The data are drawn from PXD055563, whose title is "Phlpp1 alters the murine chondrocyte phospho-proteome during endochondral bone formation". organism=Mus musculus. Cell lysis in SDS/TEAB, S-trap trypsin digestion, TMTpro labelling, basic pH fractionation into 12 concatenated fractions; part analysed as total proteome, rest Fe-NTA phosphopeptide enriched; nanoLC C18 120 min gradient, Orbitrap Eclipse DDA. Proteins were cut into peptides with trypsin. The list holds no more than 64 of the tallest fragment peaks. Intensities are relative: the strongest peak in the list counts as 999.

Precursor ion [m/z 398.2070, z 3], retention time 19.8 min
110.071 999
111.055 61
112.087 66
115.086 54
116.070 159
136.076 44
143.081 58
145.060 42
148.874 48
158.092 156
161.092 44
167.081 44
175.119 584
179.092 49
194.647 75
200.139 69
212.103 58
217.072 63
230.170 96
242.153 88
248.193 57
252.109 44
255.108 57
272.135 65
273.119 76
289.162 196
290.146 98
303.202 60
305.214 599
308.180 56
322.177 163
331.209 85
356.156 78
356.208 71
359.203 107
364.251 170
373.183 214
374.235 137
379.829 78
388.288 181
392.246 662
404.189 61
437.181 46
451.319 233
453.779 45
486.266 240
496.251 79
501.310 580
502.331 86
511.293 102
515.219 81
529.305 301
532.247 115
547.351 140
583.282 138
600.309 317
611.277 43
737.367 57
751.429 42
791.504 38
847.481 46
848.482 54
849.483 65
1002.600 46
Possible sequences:
* (tmtpro)-SHNLM(ox)DR	confident
Molecular formula: C42[13C]7H82N14[15N]2O16S; Theoretical neutral mass: 1191.5991 Da; Mass error: +0.1 ppm; Backbone bonds with an ion: 6 of 6; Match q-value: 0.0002; Species: Mus musculus; Precursor neutral mass: 1191.599 Da; Order not shown by the fragments: none
Peaks accounted for: immonium H = 110.071 | immonium R-17 = 112.087 | y(1)-17 = 158.092 | y(1) = 175.119 | HN internal = 252.109 | y(2)-18 = 272.135 | y(2)-17 = 273.119 | y(2) = 290.146 | cleaved tag = 305.214 | b(3)^2 = 322.177 | a(1) = 364.251 | y(3)-64 = 373.183 | b(1) = 392.246 | y(3) = 437.181 | y(4)-64 = 486.266 | a(2) = 501.310 | b(2)-18 = 511.293 | b(2) = 529.305 | y(5)-64 = 600.309 | y(6)-64 = 737.367